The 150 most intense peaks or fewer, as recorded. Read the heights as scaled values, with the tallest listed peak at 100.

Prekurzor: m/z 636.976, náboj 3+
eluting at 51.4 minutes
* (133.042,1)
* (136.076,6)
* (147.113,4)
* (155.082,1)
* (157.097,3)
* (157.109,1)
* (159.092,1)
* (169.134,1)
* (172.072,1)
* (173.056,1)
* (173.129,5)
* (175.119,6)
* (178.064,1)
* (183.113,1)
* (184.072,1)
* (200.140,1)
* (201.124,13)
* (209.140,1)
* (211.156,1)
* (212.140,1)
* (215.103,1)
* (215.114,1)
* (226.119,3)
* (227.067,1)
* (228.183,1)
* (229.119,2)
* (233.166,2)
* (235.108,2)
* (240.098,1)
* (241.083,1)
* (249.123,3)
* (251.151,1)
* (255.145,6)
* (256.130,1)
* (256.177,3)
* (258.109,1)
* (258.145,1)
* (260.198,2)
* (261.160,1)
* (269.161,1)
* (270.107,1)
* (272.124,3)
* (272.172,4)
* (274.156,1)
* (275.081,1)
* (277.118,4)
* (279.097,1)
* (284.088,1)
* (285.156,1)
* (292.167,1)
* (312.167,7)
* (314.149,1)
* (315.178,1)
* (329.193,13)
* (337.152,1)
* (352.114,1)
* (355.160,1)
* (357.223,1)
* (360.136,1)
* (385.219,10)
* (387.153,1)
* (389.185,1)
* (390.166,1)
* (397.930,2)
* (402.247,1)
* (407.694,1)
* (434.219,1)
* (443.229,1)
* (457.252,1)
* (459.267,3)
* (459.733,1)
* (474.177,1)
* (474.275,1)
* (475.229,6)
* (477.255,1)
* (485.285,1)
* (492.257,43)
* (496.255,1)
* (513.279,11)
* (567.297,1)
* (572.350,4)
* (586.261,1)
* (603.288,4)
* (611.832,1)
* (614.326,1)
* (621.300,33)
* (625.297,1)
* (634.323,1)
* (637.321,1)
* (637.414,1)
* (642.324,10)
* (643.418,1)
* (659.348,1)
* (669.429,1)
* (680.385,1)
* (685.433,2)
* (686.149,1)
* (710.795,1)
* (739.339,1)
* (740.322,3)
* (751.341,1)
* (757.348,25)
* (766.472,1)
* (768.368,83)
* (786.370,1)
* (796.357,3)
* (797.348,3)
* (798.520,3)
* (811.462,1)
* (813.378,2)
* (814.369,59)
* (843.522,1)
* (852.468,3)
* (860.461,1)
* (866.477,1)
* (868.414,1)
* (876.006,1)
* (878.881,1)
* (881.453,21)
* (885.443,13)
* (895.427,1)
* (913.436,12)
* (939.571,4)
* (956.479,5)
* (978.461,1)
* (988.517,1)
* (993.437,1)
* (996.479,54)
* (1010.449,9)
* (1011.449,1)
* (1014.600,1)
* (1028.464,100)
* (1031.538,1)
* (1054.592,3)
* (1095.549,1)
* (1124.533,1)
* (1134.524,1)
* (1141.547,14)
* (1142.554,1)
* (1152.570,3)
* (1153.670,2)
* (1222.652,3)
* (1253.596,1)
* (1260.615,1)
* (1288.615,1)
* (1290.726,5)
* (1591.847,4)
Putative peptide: RVEQEDGVDIFEYGPR 99%
Elemental formula: C83H125N23O29; Monoisotopic mass: 1907.9014 Da; Matched intensity: 84%; Bonds covered: 14 of 15; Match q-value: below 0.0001
Identified fragments: 175.119 y1, 272.172 y2, 329.193 y3, 492.257 y4, 621.300 y5, 768.368 y6, 881.453 y7, 996.479 y8, 1095.549 y9, 1152.570 y10, 256.177 b2, 385.219 b3, 513.279 b4, 642.324 b5, 757.348 b6, 814.369 b7, 913.436 b8, 1028.464 b9, 1141.547 b10, 1288.615 b11, 157.109 y1-H2O, 255.145 y2-NH3, 312.167 y3-NH3, 475.229 y4-NH3, 603.288 y5-H2O, 751.341 y6-NH3, 978.461 y8-H2O, 496.255 b4-NH3, 625.297 b5-NH3, 739.339 b6-H2O, 740.322 b6-NH3, 796.357 b7-H2O, 797.348 b7-NH3, 895.427 b8-H2O, 1010.449 b9-H2O, 228.183 a2, 357.223 a3, 485.285 a4, 614.326 a5, 786.370 a7, 885.443 a8, 1260.615 a11, 155.082 int(GP), 157.097 int(GV), 173.056 int(DG), 201.124 int(VE-CO), 215.103 int(VD), 229.119 int(VE), 233.166 int(IF-CO), 240.098 int(EQ-H2O), 249.123 int(FE-CO), 258.109 int(EQ), 261.160 int(IF), 272.124 int(DGV), 277.118 int(FE), 387.153 int(EQE), 136.076 imm(Y), 1011.449 b9-H2O 13C, 1142.554 b10 13C
Further peaks fit a co-eluting peptide: KYDINC[+57.0215]QAFLHVDNRPGAALLK [z=4] - 147.113 y1, 260.198 y2, 292.167 b2, 634.323 b5, 669.429 y7, 939.571 y9, 1153.670 y11, 1253.596 b10, 1290.726 y12

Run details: The analysed material came from Schistosoma mansoni. Experimental condition: material: esophageal fragment; time: adult, 45 days after mouse infection. The peptides come from proteins digested with trypsin.